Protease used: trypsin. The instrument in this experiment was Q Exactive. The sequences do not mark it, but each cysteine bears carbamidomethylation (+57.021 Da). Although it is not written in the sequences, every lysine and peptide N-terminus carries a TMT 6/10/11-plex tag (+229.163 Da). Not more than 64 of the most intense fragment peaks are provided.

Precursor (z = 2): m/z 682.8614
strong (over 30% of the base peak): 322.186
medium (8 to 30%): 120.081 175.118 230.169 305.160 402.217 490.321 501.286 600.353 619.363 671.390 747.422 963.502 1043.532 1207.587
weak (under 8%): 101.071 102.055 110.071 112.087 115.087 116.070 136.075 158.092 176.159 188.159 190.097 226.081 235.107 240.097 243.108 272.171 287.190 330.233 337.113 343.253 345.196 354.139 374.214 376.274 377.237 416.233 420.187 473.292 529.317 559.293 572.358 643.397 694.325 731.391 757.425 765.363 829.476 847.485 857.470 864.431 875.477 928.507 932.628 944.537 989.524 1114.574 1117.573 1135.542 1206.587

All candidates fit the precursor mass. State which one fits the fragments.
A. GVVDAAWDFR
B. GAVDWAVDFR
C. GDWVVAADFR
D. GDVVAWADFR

The answer is GDVVAWADFR, option D.

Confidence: 99%
Peak annotations: y1 (175.118); y2 (322.186); y5 (694.325); y6 (765.363); y7 (864.431); y8 (963.502); b1 (287.190); b2 (402.217); b3 (501.286); b4 (600.353); b5 (671.390); b6 (857.470); b7 (928.507); b8 (1043.532); y1-NH3 (158.092); y2-NH3 (305.160); y3-NH3 (420.187); a3 (473.292); a4 (572.358); a5 (643.397); a6 (829.476); imm R-NH3 (112.087); imm F (120.081); whole tag (230.169)